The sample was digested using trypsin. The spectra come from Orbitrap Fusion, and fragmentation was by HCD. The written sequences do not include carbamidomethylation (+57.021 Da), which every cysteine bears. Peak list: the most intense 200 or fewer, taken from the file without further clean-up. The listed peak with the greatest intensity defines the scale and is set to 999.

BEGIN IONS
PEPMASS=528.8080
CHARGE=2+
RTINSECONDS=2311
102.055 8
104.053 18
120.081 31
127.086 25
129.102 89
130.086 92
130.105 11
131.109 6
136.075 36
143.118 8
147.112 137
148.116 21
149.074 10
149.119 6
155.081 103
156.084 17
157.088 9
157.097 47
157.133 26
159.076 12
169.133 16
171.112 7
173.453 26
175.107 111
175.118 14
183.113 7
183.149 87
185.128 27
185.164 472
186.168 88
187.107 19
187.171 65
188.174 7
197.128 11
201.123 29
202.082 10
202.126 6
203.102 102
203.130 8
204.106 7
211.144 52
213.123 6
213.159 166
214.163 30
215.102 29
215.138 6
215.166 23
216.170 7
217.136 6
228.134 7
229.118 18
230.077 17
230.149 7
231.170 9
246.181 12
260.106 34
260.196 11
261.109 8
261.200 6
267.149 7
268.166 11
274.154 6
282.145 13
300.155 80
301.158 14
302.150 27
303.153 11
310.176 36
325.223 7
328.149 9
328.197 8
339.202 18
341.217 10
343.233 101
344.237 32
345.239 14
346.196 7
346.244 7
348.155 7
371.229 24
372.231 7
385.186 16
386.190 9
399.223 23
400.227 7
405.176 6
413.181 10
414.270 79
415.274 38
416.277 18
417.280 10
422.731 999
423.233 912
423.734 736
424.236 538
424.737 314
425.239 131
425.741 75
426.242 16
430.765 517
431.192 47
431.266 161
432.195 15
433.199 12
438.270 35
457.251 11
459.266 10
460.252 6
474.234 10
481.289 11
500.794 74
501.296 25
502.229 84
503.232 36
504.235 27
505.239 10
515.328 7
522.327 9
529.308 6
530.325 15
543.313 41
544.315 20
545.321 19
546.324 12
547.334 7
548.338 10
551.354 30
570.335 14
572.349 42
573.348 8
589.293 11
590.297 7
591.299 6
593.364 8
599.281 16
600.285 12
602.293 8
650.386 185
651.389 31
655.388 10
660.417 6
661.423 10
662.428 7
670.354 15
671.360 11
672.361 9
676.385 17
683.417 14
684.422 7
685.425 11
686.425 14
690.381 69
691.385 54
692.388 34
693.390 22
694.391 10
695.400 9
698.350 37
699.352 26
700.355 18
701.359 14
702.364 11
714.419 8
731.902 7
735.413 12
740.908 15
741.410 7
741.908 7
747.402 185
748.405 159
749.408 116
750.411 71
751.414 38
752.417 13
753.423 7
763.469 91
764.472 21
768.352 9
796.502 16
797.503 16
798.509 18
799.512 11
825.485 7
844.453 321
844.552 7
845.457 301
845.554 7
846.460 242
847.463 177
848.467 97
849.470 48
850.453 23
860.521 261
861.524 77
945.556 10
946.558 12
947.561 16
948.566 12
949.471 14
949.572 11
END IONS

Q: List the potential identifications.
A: LVPGFEAPVK, 0.99

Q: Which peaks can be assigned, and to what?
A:
* 147.112 = y1
* 246.181 = y2
* 343.233 = y3
* 414.270 = y4
* 543.313 = y5
* 690.381 = y6
* 747.402 = y7
* 844.453 = y8
* 422.731 = y8(2+)
* 213.159 = b2
* 129.102 = y1-H2O
* 130.086 = y1-NH3
* 325.223 = y3-H2O
* 185.164 = a2
* 127.086 = int PG-CO
* 155.081 = int PG
* 169.133 = int VP-CO
* 197.128 = int VP
* 268.166 = int APV
* 302.150 = int PGF
* 348.155 = int FEA
* 405.176 = int GFEA
* 431.192 = int PGFE
* 502.229 = int PGFEA
* 599.281 = int PGFEAP
* 102.055 = imm E
* 120.081 = imm F
* 130.105 = y1-H2O M+1
* 148.116 = y1 M+1
* 149.119 = y1 M+2
* 156.084 = int PG M+1
* 186.168 = a2 M+1
* 214.163 = b2 M+1
* 303.153 = int PGF M+1
* 344.237 = y3 M+1
* 345.239 = y3 M+2
* 346.244 = y3 M+3
* 415.274 = y4 M+1
* 416.277 = y4 M+2
* 417.280 = y4 M+3
* 423.233 = y8(2+) M+1
* 423.734 = y8(2+) M+2
* 424.236 = y8(2+) M+3
* 432.195 = int PGFE M+1
* 503.232 = int PGFEA M+1
* 544.315 = y5 M+1
* 600.285 = int PGFEAP M+1
* 691.385 = y6 M+1
* 692.388 = y6 M+2
* 693.390 = y6 M+3
* 748.405 = y7 M+1
* 749.408 = y7 M+2
* 750.411 = y7 M+3
* 845.457 = y8 M+1
* 846.460 = y8 M+2
* 847.463 = y8 M+3

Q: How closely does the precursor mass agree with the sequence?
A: The calculated m/z equals 528.8080; accordingly, the error equals -0.1 ppm.

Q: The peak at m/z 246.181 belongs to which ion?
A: That's y2 at m/z 246.181, in other words the last 2 residues (VK), charge 1+.

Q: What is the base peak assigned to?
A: That peak, m/z 422.731, is y8(2+): the last 8 residues (PGFEAPVK), charge 2+.